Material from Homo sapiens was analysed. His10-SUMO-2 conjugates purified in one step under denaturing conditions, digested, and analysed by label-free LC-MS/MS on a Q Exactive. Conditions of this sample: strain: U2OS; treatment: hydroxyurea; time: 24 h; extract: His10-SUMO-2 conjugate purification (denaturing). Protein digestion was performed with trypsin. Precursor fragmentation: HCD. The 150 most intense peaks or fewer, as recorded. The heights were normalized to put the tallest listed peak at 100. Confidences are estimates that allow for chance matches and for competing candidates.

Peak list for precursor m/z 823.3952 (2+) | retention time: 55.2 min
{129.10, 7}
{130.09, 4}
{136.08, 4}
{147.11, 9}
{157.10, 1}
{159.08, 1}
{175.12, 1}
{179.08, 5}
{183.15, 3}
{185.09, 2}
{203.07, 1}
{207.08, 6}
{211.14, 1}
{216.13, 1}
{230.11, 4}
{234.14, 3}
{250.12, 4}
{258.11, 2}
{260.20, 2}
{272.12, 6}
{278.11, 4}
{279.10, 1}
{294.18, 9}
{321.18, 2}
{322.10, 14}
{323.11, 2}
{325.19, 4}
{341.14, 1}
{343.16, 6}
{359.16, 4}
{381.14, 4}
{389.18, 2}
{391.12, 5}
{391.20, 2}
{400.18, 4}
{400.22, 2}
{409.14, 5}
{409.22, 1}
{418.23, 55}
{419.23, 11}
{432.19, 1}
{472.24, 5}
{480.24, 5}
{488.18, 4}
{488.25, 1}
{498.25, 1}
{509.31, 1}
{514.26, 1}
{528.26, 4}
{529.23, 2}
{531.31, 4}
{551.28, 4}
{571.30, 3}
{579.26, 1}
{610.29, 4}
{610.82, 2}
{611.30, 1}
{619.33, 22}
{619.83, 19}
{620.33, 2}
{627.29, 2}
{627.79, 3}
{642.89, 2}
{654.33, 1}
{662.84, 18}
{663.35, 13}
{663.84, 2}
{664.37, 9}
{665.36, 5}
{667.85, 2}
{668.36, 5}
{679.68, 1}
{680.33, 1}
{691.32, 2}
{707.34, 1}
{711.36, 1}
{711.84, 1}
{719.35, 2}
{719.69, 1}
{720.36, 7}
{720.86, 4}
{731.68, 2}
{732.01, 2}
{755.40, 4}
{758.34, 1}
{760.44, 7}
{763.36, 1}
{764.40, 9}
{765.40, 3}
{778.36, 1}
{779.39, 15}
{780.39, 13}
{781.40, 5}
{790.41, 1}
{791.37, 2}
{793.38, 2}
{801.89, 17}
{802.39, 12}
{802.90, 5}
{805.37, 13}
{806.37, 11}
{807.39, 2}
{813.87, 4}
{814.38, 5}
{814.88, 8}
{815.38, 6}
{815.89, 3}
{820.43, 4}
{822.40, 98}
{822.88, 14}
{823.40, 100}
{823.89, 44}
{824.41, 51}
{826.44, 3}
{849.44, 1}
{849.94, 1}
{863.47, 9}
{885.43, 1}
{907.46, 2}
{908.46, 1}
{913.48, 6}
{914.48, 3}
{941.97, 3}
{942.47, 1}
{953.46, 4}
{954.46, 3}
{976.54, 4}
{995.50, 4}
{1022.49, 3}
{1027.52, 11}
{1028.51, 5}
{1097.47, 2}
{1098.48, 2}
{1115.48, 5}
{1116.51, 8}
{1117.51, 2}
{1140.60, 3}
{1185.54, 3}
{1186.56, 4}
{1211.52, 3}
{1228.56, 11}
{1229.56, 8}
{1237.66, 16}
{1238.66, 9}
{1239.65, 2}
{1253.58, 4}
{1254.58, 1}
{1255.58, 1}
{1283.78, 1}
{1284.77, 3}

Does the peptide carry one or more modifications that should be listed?
Affirmative: carbamylation on the N-terminus.

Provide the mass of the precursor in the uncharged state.
The expression (m/z − 1.00728) × 2 evaluates to 1644.776 Da.

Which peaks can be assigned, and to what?
147.11: y1; 234.14: y2; 321.18: y3; 418.23: y4; 531.31: y5; 755.40: y7; 826.44: y8; 913.48: y9; 1027.52: y10; 514.26: y10(2+); 1140.60: y11; 1237.66: y12; 619.33: y12(2+); 662.84: y13(2+); 720.36: y14(2+); 207.08: b1; 322.10: b2; 409.14: b3; 1115.48: b10; 1228.56: b11; 129.10: y1-18; 130.09: y1-17; 216.13: y2-18; 400.22: y4-18; 610.82: y12-17(2+); 654.33: y13-17(2+); 711.36: y14-18(2+); 711.84: y14-17(2+); 391.12: b3-18; 488.18: b4-18; 1097.47: b10-18; 1211.52: b11-17; 179.08: a1; 381.14: a3; 814.88: prec-17(2+); 823.40: prec(2+); 157.10: internal-SP-28; 159.08: internal-SA; 183.15: internal-PI-28; 185.09: internal-SP; 203.07: internal-DS; 211.14: internal-PI; 272.12: internal-PSS; 325.19: internal-PIN; 409.22: internal-ASHI; 136.08: immonium Y; 323.11: b2 13C; 419.23: y4 13C; 619.83: y12(2+) 13C; 620.33: y12(2+) 13C2; 663.35: y13(2+) 13C; 720.86: y14(2+) 13C; 815.38: prec-17(2+) 13C; 914.48: y9 13C; 1098.48: b10-18 13C; 1229.56: b11 13C; 1238.66: y12 13C

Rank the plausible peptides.
1) [Carbamyl]-YDSPINSASHIPSSK [almost certain, 99%]

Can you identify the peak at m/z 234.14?
That peak, m/z 234.14, is y2: the last 2 residues (SK), charge 1+.

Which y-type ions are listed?
y1, y2, y3, y4, y5, y7, y8, y9, y10, y11, y12, y13 and y14.